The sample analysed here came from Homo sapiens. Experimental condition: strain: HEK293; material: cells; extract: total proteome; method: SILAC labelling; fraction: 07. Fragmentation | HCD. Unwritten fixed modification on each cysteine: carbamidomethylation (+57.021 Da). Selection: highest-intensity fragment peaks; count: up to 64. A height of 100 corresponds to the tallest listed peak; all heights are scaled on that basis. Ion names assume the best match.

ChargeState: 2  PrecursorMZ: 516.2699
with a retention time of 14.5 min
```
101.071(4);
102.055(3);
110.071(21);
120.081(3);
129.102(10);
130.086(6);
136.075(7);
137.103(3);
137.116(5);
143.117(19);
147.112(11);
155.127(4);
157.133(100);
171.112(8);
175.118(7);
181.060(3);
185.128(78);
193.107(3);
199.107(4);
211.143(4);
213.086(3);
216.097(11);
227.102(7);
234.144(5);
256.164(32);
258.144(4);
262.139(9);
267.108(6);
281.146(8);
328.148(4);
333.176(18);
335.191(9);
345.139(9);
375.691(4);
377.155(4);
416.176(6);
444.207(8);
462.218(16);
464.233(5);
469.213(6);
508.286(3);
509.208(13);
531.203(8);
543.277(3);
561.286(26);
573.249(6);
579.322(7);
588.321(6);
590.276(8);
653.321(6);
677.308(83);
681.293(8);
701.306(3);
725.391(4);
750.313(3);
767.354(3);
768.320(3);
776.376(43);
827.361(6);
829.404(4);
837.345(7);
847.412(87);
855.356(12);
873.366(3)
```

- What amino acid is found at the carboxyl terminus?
  Lysine [K].

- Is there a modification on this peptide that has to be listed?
  No reportable modification.

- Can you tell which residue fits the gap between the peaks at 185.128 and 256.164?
  For a gap of 71.036, the match is alanine (A), with residue mass 71.037.

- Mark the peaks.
  a2 157.133
y8 847.412
y6 677.308
b2 185.128
y7 776.376
b3 256.164
internal AV-CO 143.117
y3 333.176
y4 462.218
internal SQ 216.097
y1 147.112
y1-H2O 129.102
internal SQE 345.139
y2 262.139
internal AV 171.112
y5 590.276
y4-H2O 444.207
y5-NH3 573.249
y1-NH3 130.086
internal SQEA 416.176
imm Q 101.071
y8-H2O 829.404
internal AVS 258.144
imm E 102.055

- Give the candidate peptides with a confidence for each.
  ALAVSQEADK, secure, 99%

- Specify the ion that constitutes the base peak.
  That's a2 at m/z 157.133, in other words the first 2 residues (AL), charge 1+, minus CO.